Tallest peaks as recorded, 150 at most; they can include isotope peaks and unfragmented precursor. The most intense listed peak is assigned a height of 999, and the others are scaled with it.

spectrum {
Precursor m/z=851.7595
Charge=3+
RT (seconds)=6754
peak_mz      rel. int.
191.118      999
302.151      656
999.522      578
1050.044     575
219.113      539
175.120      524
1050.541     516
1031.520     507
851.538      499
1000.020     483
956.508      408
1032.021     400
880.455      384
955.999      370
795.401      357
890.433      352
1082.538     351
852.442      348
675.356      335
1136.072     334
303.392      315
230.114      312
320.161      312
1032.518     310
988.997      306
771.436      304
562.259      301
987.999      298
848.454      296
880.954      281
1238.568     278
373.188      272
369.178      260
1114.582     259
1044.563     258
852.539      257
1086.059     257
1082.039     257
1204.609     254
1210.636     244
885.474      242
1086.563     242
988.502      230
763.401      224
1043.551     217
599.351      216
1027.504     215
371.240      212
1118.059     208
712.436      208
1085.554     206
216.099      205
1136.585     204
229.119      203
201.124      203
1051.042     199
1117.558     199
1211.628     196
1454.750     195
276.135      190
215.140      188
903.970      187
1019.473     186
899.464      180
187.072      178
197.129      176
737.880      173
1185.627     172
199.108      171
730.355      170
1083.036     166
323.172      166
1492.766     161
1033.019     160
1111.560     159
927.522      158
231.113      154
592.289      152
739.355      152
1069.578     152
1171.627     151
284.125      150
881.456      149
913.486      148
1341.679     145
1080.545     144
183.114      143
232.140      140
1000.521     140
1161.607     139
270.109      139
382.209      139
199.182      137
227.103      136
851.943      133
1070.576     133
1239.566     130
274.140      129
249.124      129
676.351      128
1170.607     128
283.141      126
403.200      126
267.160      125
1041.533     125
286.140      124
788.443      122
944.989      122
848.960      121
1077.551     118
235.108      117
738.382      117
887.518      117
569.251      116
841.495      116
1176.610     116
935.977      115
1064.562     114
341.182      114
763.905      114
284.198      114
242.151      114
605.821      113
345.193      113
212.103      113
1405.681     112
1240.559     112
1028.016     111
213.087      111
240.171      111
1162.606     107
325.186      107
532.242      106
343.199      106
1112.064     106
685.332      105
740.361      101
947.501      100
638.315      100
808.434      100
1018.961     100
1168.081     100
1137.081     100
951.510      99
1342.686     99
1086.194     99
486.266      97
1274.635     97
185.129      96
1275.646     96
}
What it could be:
- AFTATSSQGLALMH[Carbamidomethyl]EVLFAAAGM[Oxidation]R (confidence 0.65)
- AFTATSSQGLALM[Carbamidomethyl]HEVLFAAAGM[Oxidation]R (confidence 0.10)
- none of these (confidence 0.25)
The fragments leave the site open.
Peak assignments, assuming the first:
- y1, 175.120
- a2, 191.118
- b2, 219.113
- int. GLA, 242.151
- int. TAT, 274.140
- b3-H2O, 302.151
- b3, 320.161
- b4-H2O, 373.188
- y6, 592.289
- y7-CH4SO, 675.356
- y7, 739.355
- y7 isotope, 740.361
- y14-CH4SO^2, 763.401
- y14-CH4SO^2 isotope, 763.905
- y8-CH4SO, 788.443
- y14^2, 795.401
- y16-CH4SO^2, 848.454
- y16-CH4SO^2 isotope, 848.960
- y16^2, 880.455
- y16^2 isotope, 880.954
- y16^2 2nd isotope, 881.456
- y17-NH3^2, 935.977
- y9, 951.510
- y18-CH4SO^2, 955.999
- y18-CH4SO^2 isotope, 956.508
- y18^2, 987.999
- y18^2 isotope, 988.502
- y18^2 2nd isotope, 988.997
- y19-CH4SO^2, 999.522
- y19-CH4SO^2 isotope, 1000.020
- y19-CH4SO^2 2nd isotope, 1000.521
- y19^2, 1031.520
- y19^2 isotope, 1032.021
- y19^2 2nd isotope, 1032.518
- y19^2 3rd isotope, 1033.019
- y20-CH4SO^2, 1050.044
- y20-CH4SO^2 isotope, 1050.541
- y20-CH4SO^2 2nd isotope, 1051.042
- y10, 1080.545
- y20^2, 1082.039
- y20^2 isotope, 1082.538
- y20^2 2nd isotope, 1083.036
- y21-CH4SO^2, 1085.554
- y21-CH4SO^2 isotope, 1086.059
- y21-CH4SO^2 2nd isotope, 1086.563
- y21^2, 1117.558
- y21^2 isotope, 1118.059
- y22^2, 1168.081
- y11-CH4SO, 1210.636
- y11, 1274.635
- y11 isotope, 1275.646
- y12-CH4SO, 1341.679
- y12-CH4SO isotope, 1342.686
- y12, 1405.681
- y13-CH4SO, 1454.750

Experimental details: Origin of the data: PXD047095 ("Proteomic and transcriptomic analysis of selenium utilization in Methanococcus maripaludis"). Sample: Methanococcus maripaludis. Cell pellets lysed in urea/thiourea, reduced with DTT, alkylated with iodoacetamide, trypsin digested, ZipTip C18 desalted; nanoLC on Acclaim PepMap C18 with label-free DDA on a Q Exactive HF via NanoMate. Sample details: strain: JJ (DSM 2067); genome: CP026606; material: cells; medium: McSe medium. The protease used was trypsin. Fragmentation technique: HCD.